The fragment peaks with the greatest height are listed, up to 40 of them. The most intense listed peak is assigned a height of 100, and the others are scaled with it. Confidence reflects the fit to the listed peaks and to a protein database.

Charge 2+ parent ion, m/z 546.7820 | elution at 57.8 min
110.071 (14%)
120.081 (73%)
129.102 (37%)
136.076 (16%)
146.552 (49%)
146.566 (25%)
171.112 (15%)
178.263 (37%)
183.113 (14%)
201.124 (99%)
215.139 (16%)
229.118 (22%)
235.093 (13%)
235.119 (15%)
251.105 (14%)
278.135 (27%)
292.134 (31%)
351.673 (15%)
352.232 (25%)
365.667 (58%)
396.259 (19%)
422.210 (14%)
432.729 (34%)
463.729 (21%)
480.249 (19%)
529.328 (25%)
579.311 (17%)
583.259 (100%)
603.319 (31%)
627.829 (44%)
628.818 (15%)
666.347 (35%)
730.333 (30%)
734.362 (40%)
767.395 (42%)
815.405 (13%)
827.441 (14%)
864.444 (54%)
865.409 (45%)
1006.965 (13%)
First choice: EVPTSVFGEK (prob. 0.99)
PTMs: none
Monoisotopic mass: 1091.5499 Da
Precursor error: -0.4 ppm
Bond coverage: 5 of 9
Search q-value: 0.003
Precursor neutral mass: 1091.549 Da
Ion assignments:
* 480.249 = y4
* 579.311 = y5
* 666.347 = y6
* 767.395 = y7
* 864.444 = y8
* 432.729 = y8 2+
* 229.118 = b2
* 129.102 = y1-H2O
* 201.124 = a2
* 120.081 = imm(F)

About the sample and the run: The sample was prepared from Homo sapiens. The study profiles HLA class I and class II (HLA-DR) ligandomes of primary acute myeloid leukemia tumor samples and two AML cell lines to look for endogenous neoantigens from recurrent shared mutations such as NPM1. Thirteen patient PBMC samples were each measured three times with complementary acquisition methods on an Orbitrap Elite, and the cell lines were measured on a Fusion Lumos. Conditions of this sample: clinical group: acute myeloid leukemia; extract: HLA-bound peptides (immunoprecipitation). Proteolytic digestion was not part of the sample preparation. Fragmentation = HCD.